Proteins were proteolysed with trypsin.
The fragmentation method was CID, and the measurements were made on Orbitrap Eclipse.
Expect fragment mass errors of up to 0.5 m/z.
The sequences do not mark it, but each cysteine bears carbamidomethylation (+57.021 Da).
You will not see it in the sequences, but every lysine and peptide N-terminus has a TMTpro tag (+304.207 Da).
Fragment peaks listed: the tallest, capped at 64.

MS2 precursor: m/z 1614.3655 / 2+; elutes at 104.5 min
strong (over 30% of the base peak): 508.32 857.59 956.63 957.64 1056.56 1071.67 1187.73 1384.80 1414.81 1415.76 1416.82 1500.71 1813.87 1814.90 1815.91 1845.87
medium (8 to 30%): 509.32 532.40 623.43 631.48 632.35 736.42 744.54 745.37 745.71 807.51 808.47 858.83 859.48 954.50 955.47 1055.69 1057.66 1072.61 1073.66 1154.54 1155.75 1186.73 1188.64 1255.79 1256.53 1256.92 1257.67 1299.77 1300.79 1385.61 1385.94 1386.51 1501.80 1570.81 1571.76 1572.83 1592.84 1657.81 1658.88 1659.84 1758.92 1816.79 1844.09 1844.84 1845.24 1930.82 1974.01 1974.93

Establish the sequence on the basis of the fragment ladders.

Given a precursor m/z of 1614.3655 and a charge of 2+, the neutral mass equals 3226.716 Da.

The y series is read from the C-terminus and starts from water plus a proton (19.018):
y2 508.32: +489.30 = a gap that fits G + K(+304.21) (order open)
y3 623.43: +115.11 = D
y4 736.42: +112.99 = L/I
y5 807.51: +71.09 = A
y6 954.50: +146.99 = F
y7 1055.69: +101.19 = T
y8 1154.54: +98.85 = V
y9 1255.79: +101.25 = T
y10 1384.80: +129.01 = E
y(n) 1570.81: +186.01 = a gap that fits W, or A + D, or E + G, or S + V (order open)
y(n) 1813.87: +243.06 = a gap that fits D + Q, or E + N, or G + W, or R + S (order open)
Beyond the last y ion, up to the whole peptide (MH+): 1413.85 = unidentified residues

b ladder as read from the N-terminus, with a proton (1.007) as the base:
b2 532.40: +531.39 = a gap that fits A + R, or L/I + N, or Q + V, after taking off the terminal +304.21 (order open)
b3 631.48: +99.08 = V
b4 744.54: +113.06 = L/I
b5 857.59: +113.05 = L/I
b6 956.63: +99.04 = V
b7 1071.67: +115.04 = D
b8 1186.73: +115.06 = D
b9 1299.77: +113.04 = L/I
b10 1414.81: +115.04 = D
b(n) 1657.81: +243.00 = a gap that fits D + Q, or E + N, or G + W, or R + S (order open)
b(n) 1844.09: +186.28 = a gap that fits W, or A + D, or E + G, or S + V (order open)

Together the steps give [531.39 Da]VLLVDDLD[243.00 Da][186.28 Da]ETVTFALD[489.30 Da], with each open stretch written as its mass. Read L as L or I.

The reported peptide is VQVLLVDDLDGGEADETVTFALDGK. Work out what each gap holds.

Gap 531.39 -> (tmtpro)-VQ (531.334)
Gap 243.00 -> GGE (243.086)
Gap 186.28 -> AD (186.064)
Gap 489.30 -> GK(tmtpro) (489.324)
Total: 3226.711 Da calculated, 3226.716 Da from the precursor.

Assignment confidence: 0.99
Fragment annotation: 508.32 -> y2, 623.43 -> y3, 736.42 -> y4, 807.51 -> y5, 954.50 -> y6, 1055.69 -> y7, 1154.54 -> y8, 1255.79 -> y9, 1384.80 -> y10, 1570.81 -> y12, 1813.87 -> y15, 532.40 -> b2, 631.48 -> b3, 744.54 -> b4, 857.59 -> b5, 956.63 -> b6, 1071.67 -> b7, 1186.73 -> b8, 1299.77 -> b9, 1414.81 -> b10, 1657.81 -> b13, 1844.09 -> b15, 632.35 -> b3 isotope, 745.37 -> b4 isotope, 808.47 -> y5 isotope, 955.47 -> y6 isotope, 1072.61 -> b7 isotope, 1300.79 -> b9 isotope, 1385.61 -> y10 isotope